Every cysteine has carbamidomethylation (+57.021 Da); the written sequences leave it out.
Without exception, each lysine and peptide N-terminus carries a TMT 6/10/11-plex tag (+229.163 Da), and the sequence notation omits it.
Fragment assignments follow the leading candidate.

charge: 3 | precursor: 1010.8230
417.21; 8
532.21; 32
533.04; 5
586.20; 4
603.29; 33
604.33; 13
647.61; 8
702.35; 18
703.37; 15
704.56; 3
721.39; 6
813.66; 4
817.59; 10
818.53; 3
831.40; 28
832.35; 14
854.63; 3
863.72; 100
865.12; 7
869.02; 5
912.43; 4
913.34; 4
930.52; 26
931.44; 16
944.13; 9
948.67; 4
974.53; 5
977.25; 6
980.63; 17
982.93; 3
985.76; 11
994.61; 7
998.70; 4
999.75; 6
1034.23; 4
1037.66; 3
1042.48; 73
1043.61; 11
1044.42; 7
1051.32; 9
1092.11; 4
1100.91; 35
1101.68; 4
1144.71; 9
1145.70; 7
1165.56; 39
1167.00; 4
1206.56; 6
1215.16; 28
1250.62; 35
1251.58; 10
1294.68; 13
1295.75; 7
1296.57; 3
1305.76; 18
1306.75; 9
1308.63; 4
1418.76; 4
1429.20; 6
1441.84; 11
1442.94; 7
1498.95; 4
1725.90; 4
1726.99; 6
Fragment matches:
- y3+ +QNR, 417.21
- y4+ +D, 532.21
- y5+ +A, 603.29
- y6+ +V, 702.35
- y7+ +E, 831.40
- y8+ +V, 930.52
- y10+ +TI, 1144.71
- y15++, 869.02
- b5+, 817.59
- b6+ +Y, 980.63
- b7+ +G, 1037.66
- b9+ +QE, 1294.68
- b10+ +F, 1441.84
- b11+ +G, 1498.95
- b13+ +N[Deamidated]L, 1726.99
- b13++, 863.72
- b14++ +C, 944.13
- b15++ +T, 994.61
- b16++ +I, 1051.32
- b17++ +V, 1100.91
- y8-H2O+, 912.43
- b15-H2O++, 985.76
- b16-H2O++, 1042.48
- y4+ 13C, 533.04
- y5+ 13C, 604.33
- b5+ 13C, 818.53
- y7+ 13C, 832.35
- y8+ 13C, 931.44
- y10+ 13C, 1145.70
- b9+ 13C, 1295.75
- b10+ 13C, 1442.94
Assignment: VCTLNYGQEFGN[Deamidated]LCTIVEVADQNR (confidence 65%); else none of these (confidence 35%)

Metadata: Organism of origin: Paratrimastix pyriformis. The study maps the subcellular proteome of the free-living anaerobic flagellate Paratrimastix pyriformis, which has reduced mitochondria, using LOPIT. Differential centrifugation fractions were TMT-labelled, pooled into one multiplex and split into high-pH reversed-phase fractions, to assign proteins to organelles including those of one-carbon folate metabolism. The sample: material: cells; tmt channels: differential centrifugation subcellular fractions (LOPIT). Protein digestion was performed with trypsin. How were the spectra acquired? On Orbitrap Fusion, using CID. Fragment masses are of low resolution, good to about 0.5 m/z.